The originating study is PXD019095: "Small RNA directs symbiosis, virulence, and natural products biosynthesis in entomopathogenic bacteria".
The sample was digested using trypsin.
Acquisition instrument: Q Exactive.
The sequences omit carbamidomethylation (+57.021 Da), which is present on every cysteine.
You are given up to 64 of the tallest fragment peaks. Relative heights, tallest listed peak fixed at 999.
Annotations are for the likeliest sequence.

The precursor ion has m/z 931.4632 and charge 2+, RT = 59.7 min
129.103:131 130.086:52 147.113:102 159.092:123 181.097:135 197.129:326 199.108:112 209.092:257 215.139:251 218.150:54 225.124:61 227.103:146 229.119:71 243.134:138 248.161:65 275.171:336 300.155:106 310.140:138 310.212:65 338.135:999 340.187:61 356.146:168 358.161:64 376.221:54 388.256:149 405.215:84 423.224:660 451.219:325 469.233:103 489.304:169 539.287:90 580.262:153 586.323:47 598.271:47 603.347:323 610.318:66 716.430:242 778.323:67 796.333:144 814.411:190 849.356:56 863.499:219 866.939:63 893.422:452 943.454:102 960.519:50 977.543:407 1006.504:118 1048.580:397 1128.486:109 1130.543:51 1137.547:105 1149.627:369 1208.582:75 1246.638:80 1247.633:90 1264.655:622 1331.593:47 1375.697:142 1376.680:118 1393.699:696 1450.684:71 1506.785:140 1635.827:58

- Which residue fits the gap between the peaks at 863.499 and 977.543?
  The step is 114.044; asparagine (N) has residue mass 114.043 and matches it.

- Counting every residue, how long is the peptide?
  Length: 17 residues.

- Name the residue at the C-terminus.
  Lysine [K].

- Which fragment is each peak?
  147.11: y1 +K
218.15: y2 +A
275.17: y3 +G
388.26: y4 +L
489.30: y5 +T
603.35: y6 +N
716.43: y7 +L
863.50: y8 +F
977.54: y9 +N
1048.58: y10 +A
1149.63: y11 +T
1264.66: y12 +D
1393.70: y13 +E
1506.79: y14 +I
1635.83: y15 +E
866.94: y16(2+) +P
227.10: b2 +EP
356.15: b3 +E
469.23: b4 +I
598.27: b5 +E
129.10: y1-H2O
130.09: y1-NH3
586.32: y6-NH3
960.52: y9-NH3
1246.64: y12-H2O
1247.63: y12-NH3
1375.70: y13-H2O
1376.68: y13-NH3
209.09: b2-H2O
338.14: b3-H2O
451.22: b4-H2O
580.26: b5-H2O
796.33: b7-H2O
1128.49: b10-H2O
199.11: a2
197.13: internal TL-H2O
215.14: internal TL
225.12: internal EI-H2O
243.13: internal EI
340.19: internal PEI
358.16: internal IED

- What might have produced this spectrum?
  EPEIEDTANFLNTLGAK (secure)
Looks chimeric with: KYPIVSIEDGLNESDWEGFAYQTK, 3+, precursor 930.45. Ions: y2 248.16, y3 376.22, y4 539.29, y5 610.32, y7 814.41, y8 943.45, y11 1331.59